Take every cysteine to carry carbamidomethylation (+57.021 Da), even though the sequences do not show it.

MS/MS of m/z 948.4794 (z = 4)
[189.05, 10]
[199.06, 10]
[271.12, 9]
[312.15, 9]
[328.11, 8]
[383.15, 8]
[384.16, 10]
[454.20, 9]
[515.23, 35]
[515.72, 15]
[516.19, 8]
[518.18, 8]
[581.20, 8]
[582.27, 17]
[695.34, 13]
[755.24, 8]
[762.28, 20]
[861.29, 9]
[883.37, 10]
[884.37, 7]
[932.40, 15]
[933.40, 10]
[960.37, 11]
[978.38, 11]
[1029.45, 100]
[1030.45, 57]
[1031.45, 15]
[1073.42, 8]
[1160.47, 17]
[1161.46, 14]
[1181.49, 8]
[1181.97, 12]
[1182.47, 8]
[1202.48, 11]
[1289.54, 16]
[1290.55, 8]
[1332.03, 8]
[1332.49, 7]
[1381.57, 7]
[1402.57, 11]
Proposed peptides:
1. GMFPTIAAQIVDNAPYEKVEDVLEMPGLTEEQKK: high
Chemical formula: C168H268N40O55S2
Mass error: +1.0 ppm
Backbone bonds with an ion: 9 of 33
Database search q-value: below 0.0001
Organism: Trichodesmium erythraeum
Measured neutral mass: 3789.888 Da
Residues the ladder does not order: G1-M2, F3-V11, D12-A14, P15-V22, G27-L28, T29-K34
Matched peaks:
1029.45 y9
515.23 y9++ or y4-NH3
762.28 y6
1160.47 y10
1289.54 y11
932.40 y8
1161.46 y10 13C
1181.97 y20++
978.38 y17-NH3++ or y17-H2O++
1402.57 y12
189.05 b2
933.40 y8 13C
581.20 y10++
1290.55 y11 13C
1332.03 y23++

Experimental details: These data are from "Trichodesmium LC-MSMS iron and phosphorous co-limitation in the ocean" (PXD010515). Species sampled: Trichodesmium erythraeum IMS101. Sample details: strain: IMS101. Digestion was done with trypsin. These spectra were measured on Orbitrap Fusion. Fragments were measured at unit resolution, so match them within 0.5 m/z.